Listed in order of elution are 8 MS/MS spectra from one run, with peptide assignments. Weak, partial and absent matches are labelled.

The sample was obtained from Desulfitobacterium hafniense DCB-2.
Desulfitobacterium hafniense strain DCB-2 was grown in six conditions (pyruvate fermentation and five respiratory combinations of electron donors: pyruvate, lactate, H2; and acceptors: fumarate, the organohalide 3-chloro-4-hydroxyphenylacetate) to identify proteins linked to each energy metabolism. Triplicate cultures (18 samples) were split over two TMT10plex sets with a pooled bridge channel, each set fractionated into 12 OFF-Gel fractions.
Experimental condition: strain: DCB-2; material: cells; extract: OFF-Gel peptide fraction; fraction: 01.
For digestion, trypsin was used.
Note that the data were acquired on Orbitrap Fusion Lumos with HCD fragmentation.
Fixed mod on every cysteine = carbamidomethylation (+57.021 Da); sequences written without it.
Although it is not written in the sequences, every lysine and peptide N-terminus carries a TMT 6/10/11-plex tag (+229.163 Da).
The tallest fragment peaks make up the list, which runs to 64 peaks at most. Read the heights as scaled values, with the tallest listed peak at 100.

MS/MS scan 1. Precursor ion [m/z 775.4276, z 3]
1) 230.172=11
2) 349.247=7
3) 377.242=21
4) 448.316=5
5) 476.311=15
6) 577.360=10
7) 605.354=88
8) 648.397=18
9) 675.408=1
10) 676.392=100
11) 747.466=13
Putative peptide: EINELQQLIDQHKEE
Estimated probability: 60%
Alternatives: none close
Assigned peaks: 230.172 -> whole tag

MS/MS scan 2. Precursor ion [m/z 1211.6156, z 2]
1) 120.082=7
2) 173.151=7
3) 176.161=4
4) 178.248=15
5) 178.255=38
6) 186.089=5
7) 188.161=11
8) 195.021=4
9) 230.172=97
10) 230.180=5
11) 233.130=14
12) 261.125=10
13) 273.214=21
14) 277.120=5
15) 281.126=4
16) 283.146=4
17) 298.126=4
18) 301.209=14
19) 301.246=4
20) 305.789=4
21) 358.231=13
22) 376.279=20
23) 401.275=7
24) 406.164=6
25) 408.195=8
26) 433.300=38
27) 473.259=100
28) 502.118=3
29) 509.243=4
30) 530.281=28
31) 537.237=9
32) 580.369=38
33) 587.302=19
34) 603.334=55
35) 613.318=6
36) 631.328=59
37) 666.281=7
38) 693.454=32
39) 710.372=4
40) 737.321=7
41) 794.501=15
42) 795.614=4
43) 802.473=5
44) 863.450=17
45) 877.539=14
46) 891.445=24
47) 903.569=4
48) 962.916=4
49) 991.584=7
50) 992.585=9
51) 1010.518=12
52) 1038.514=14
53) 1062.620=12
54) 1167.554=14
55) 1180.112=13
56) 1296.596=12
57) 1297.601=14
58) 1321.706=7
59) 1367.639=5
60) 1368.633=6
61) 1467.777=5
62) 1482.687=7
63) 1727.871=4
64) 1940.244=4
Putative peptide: AGDGTPYFEEANM(+15.99)TLFGK
Estimated probability: 99%
Alternatives: none close
Mods: oxidation on M13
Bonds covered: 15 of 17
Assigned peaks: 473.259 -> b3 | 230.172 -> whole tag | 631.328 -> b5 | 603.334 -> a5 | 433.300 -> y2 | 580.369 -> y3 | 693.454 -> y4 | 530.281 -> b4 | 891.445 -> b7 | 273.214 -> a1 | 376.279 -> y1 | 863.450 -> a7 | 794.501 -> y5 | 301.209 -> b1 | 1167.554 -> b9 | 877.539 -> y6-CH4SO | 233.130 -> PY-CO internal | 1038.514 -> b8 | 1297.601 -> b10 M+1 | 358.231 -> b2 | 1062.620 -> y8-CH4SO | 1296.596 -> b10 | 1010.518 -> a8 | 261.125 -> PY internal | 537.237 -> PYFE internal | 992.585 -> y7-CH4SO M+1 | 408.195 -> PYF internal | 991.584 -> y7-CH4SO | 120.082 -> Imm-F | 666.281 -> PYFEE internal | 737.321 -> PYFEEA internal | 406.164 -> FEE internal | 613.318 -> b5-H2O | 1368.633 -> b11 M+1 | 277.120 -> FE internal | 186.089 -> AN internal | 1367.639 -> b11 | 1467.777 -> y11-CH4SO | 509.243 -> TPYF internal | 710.372 -> b6-H2O

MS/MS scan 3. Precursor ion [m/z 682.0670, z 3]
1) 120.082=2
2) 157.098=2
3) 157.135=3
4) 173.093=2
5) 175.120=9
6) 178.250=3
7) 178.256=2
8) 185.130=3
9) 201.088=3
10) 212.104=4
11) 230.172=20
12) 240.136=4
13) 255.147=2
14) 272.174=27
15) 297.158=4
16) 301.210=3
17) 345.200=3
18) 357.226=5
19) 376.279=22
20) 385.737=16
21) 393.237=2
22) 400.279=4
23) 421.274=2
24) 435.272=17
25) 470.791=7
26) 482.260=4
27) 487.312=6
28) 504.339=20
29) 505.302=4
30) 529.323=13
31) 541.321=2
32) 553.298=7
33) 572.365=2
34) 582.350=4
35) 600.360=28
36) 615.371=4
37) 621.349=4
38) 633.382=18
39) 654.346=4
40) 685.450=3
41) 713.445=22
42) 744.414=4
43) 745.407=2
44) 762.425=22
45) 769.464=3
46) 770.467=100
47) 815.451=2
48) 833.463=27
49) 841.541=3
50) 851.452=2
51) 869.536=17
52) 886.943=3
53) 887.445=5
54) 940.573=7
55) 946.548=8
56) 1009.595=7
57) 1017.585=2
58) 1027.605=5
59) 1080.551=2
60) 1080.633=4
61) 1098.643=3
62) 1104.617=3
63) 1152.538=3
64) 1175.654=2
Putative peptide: AVEALGVASALAEEQK
Estimated probability: 99%
Alternatives: none close
Mods: only the fixed ones
Bonds covered: 15 of 15
Assigned peaks: 770.467 -> b6 | 600.360 -> b4 | 833.463 -> y5 | 762.425 -> y4 | 376.279 -> y1 | 713.445 -> b5 | 230.172 -> whole tag | 504.339 -> y2 | 633.382 -> y3 | 869.536 -> b7 | 529.323 -> b3 | 946.548 -> y6 | 1009.595 -> b9-H2O | 940.573 -> b8 | 487.312 -> y2-NH3 | 1027.605 -> b9 | 1080.633 -> b10-H2O | 744.414 -> y4-H2O | 400.279 -> b2 | 615.371 -> y3-H2O | 582.350 -> b4-H2O | 301.210 -> b1 | 1104.617 -> y8 | 841.541 -> a7 | 157.135 -> AL-CO internal | 1098.643 -> b10 | 201.088 -> EA internal | 185.130 -> AL internal | 685.450 -> a5 | 1175.654 -> y9 | 1017.585 -> y7 | 157.098 -> GV internal | 173.093 -> EA-CO internal | 815.451 -> y5-H2O | 572.365 -> a4

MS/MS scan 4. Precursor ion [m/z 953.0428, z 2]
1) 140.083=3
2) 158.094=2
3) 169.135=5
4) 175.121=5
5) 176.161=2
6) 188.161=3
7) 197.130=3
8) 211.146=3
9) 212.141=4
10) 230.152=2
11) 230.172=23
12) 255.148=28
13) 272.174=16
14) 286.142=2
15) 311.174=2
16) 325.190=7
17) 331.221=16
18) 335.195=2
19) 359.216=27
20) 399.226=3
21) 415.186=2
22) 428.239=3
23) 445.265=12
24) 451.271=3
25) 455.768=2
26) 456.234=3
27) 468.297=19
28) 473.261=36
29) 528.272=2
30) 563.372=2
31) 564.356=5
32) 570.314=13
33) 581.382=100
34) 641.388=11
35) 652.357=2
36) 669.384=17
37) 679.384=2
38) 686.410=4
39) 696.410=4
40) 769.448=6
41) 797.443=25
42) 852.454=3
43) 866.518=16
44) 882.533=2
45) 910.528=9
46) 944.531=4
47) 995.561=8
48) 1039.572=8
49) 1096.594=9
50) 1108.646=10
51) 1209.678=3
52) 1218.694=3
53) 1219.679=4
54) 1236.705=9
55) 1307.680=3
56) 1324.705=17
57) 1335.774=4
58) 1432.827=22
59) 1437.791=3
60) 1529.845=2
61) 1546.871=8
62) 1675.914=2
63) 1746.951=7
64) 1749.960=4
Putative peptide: ENPVQLEGIDLPVPR
Estimated probability: 99%
Alternatives: none close
Mods: only the fixed ones
Bonds covered: 13 of 14
Assigned peaks: 581.382 -> y5 | 473.261 -> b2 | 255.148 -> y2-NH3 | 359.216 -> b1 | 797.443 -> b5 | 230.172 -> whole tag | 1432.827 -> y13 | 468.297 -> y4 | 1324.705 -> b10 | 669.384 -> b4 | 272.174 -> y2 | 331.221 -> a1 | 866.518 -> y8 | 570.314 -> b3 | 445.265 -> a2 | 641.388 -> a4 | 1108.646 -> y10 | 1236.705 -> y11 | 910.528 -> b6 | 1096.594 -> b8 | 1039.572 -> b7 | 1546.871 -> y14 | 995.561 -> y9 | 325.190 -> PVQ internal | 769.448 -> a5 | 169.135 -> PV-CO internal | 175.121 -> y1 | 564.356 -> y5-NH3 | 1219.679 -> y11-NH3 | 1335.774 -> y12 | 696.410 -> y6 | 944.531 -> precursor-NH3²⁺ | 197.130 -> PV internal | 1437.791 -> b11 | 1307.680 -> b10-NH3 | 456.234 -> b2-NH3 | 1209.678 -> b9 | 1218.694 -> y11-H2O | 451.271 -> y4-NH3 | 211.146 -> LP internal | 399.226 -> GIDL internal | 158.094 -> y1-NH3 | 679.384 -> y6-NH3 | 415.186 -> EGID internal | 882.533 -> a6 | 1529.845 -> y14-NH3 | 311.174 -> NPV internal | 286.142 -> GID internal | 652.357 -> b4-NH3

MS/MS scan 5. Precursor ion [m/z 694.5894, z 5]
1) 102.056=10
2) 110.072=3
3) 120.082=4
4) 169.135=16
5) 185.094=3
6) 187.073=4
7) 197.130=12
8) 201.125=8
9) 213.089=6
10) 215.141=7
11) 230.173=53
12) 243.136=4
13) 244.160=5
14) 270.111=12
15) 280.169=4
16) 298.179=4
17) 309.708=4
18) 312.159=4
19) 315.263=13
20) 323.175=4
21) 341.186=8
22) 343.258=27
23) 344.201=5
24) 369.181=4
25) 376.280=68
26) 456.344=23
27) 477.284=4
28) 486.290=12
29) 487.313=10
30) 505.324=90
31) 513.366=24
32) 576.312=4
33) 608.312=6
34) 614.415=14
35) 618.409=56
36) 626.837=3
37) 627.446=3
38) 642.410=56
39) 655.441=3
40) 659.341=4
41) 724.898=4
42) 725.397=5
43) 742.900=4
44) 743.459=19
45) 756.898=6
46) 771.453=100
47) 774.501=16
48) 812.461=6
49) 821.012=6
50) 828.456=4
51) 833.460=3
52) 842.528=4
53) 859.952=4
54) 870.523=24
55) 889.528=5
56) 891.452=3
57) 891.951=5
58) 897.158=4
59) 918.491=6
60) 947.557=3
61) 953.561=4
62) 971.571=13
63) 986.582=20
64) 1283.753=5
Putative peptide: ILGEEVTPVFM(+15.99)DHDKPSLPDGVLEK
Estimated probability: 99%
Alternatives: none close
Mods: oxidation on M11
Bonds covered: 15 of 24
Assigned peaks: 771.453 -> b5 | 505.324 -> y2 | 376.280 -> y1 | 618.409 -> y3 | 642.410 -> b4 | 230.173 -> whole tag | 343.258 -> b1 | 513.366 -> b3 | 870.523 -> b6 | 456.344 -> b2 | 986.582 -> y7 | 743.459 -> a5 | 169.135 -> PV-CO internal | 774.501 -> y5 | 614.415 -> a4 | 971.571 -> b7 | 315.263 -> a1 | 270.111 -> PDG internal | 197.130 -> PV internal | 102.056 -> Imm-E | 487.313 -> y2-H2O | 201.125 -> VT internal | 215.141 -> LE-CO internal | 821.012 -> y11²⁺ | 213.089 -> PD internal | 1283.753 -> y10 | 344.201 -> PVF internal | 244.160 -> y2-H2O²⁺ | 889.528 -> y6 | 309.708 -> y3²⁺ | 298.179 -> VTP internal | 187.073 -> GE internal | 953.561 -> b7-H2O | 369.181 -> PDGV internal | 842.528 -> a6 | 120.082 -> Imm-F | 243.136 -> LE internal | 280.169 -> VTP-H2O internal | 828.456 -> b18³⁺ | 110.072 -> Imm-H | 185.094 -> PS internal | 655.441 -> KPSL internal | 833.460 -> y18³⁺

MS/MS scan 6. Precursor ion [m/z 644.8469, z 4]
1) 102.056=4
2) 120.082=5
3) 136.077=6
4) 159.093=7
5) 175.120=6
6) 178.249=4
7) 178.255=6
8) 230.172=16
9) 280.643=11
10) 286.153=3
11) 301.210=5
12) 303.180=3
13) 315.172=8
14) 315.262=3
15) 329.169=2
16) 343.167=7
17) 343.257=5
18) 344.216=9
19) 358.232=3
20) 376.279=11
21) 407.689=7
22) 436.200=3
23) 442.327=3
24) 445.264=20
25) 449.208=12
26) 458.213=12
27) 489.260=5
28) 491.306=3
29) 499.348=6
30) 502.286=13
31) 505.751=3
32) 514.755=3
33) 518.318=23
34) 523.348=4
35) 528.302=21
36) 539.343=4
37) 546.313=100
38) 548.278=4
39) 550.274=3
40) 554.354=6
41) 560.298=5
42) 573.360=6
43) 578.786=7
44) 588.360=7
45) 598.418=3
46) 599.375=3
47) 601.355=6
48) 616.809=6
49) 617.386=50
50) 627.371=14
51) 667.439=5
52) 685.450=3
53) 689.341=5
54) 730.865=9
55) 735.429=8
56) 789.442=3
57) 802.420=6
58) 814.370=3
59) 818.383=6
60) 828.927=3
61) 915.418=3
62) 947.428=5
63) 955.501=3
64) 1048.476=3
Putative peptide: NPLIEAEM(+15.99)IDVAHYPDFK
Estimated probability: 90%
Alternatives: none close
Mods: oxidation on M8
Bonds covered: 6 of 17
Assigned peaks: 230.172 -> whole tag | 376.279 -> y1 | 344.216 -> b1 | 735.429 -> y4 | 136.077 -> Imm-Y | 554.354 -> b3 | 667.439 -> b4 | 120.082 -> Imm-F | 102.056 -> Imm-E | 523.348 -> y2

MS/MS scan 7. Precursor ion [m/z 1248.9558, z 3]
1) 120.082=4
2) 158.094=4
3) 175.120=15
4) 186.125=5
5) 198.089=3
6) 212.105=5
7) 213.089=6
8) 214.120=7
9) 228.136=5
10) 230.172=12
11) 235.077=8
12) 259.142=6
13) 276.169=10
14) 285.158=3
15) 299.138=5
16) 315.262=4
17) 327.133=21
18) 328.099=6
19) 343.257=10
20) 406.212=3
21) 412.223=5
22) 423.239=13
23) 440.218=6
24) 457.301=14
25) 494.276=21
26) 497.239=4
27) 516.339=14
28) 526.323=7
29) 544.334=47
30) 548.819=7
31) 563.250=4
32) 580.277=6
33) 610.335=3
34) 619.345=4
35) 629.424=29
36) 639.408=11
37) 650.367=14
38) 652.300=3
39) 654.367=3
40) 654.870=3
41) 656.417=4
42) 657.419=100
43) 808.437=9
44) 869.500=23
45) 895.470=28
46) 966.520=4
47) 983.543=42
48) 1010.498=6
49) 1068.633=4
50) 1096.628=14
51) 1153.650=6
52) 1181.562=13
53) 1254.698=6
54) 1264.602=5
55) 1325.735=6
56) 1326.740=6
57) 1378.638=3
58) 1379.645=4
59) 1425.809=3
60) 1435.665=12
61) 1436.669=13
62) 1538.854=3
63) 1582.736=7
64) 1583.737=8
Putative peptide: INSIPDNIGTAVNVQSM(+15.99)VFGNM(+15.99)GNDSGTGVAFTR
Estimated probability: 99%
Alternatives: none close
Mods: oxidation on M17 and oxidation on M22
Bonds covered: 20 of 33
Assigned peaks: 657.419 -> b4 | 544.334 -> b3 | 983.543 -> b7 | 629.424 -> a4 | 895.470 -> y9 | 869.500 -> b6 | 494.276 -> y4 | 327.133 -> PDN internal | 175.120 -> y1 | 1096.628 -> b8 | 516.339 -> a3 | 457.301 -> b2 | 650.367 -> y6 | 423.239 -> y3 | 1436.669 -> y15-CH4SO M+1 | 1181.562 -> y12 | 230.172 -> whole tag | 1435.665 -> y15-CH4SO | 639.408 -> b4-H2O | 276.169 -> y2 | 343.257 -> b1 | 808.437 -> y8 | 1583.737 -> y16-CH4SO M+1 | 235.077 -> SM(+15.99) internal | 1582.736 -> y16-CH4SO | 214.120 -> VN internal | 526.323 -> b3-H2O | 1326.740 -> b11 M+1 | 440.218 -> IPDN internal | 213.089 -> PD internal | 1010.498 -> y10 | 1254.698 -> b10 | 1325.735 -> b11 | 259.142 -> y2-NH3 | 1153.650 -> b9 | 1264.602 -> y13-CH4SO | 228.136 -> NI internal | 186.125 -> VN-CO internal | 412.223 -> NSIP internal | 1068.633 -> a8 | 120.082 -> Imm-F | 158.094 -> y1-NH3 | 1379.645 -> y14-CH4SO M+1 | 966.520 -> b7-NH3 | 497.239 -> y10-NH3²⁺ | 315.262 -> a1 | 406.212 -> y3-NH3 | 1538.854 -> b13 | 1378.638 -> y14-CH4SO | 285.158 -> NIG internal

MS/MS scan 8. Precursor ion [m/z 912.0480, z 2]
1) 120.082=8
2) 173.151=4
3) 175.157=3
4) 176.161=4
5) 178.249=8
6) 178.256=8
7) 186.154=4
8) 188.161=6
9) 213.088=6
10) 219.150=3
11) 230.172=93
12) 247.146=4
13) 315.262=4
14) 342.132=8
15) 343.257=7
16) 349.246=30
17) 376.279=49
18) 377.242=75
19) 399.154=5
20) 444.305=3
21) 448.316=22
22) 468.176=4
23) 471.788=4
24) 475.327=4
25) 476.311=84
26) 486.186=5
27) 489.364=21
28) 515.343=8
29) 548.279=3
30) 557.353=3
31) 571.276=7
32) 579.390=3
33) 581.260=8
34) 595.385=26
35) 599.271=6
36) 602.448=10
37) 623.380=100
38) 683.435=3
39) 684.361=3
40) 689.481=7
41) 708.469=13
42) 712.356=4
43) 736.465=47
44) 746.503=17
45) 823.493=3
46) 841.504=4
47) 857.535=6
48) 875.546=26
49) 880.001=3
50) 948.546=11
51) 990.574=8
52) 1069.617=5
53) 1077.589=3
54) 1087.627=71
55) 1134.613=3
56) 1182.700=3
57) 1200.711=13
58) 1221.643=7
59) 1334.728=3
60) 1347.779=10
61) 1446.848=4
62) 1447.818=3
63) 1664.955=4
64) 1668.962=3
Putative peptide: FVFLPDEGSLIK
Estimated probability: 99%
Alternatives: none close
Mods: only the fixed ones
Bonds covered: 11 of 11
Assigned peaks: 623.380 -> b3 | 230.172 -> whole tag | 476.311 -> b2 | 377.242 -> b1 | 1087.627 -> y8 | 376.279 -> y1 | 736.465 -> b4 | 349.246 -> a1 | 875.546 -> y6 | 595.385 -> a3 | 448.316 -> a2 | 489.364 -> y2 | 746.503 -> y5 | 1200.711 -> y9 | 708.469 -> a4 | 948.546 -> b6 | 602.448 -> y3 | 1347.779 -> y10 | 120.082 -> Imm-F | 990.574 -> y7 | 342.132 -> PDE internal | 689.481 -> y4 | 1221.643 -> b9 | 857.535 -> y6-H2O | 213.088 -> PD internal | 599.271 -> PDEGSL internal | 486.186 -> PDEGS internal | 1069.617 -> y8-H2O | 399.154 -> PDEG internal | 1446.848 -> y11 | 247.146 -> VF internal | 1334.728 -> b10 | 219.150 -> VF-CO internal | 1134.613 -> b8 | 1447.818 -> b11 | 1077.589 -> b7 | 1182.700 -> y9-H2O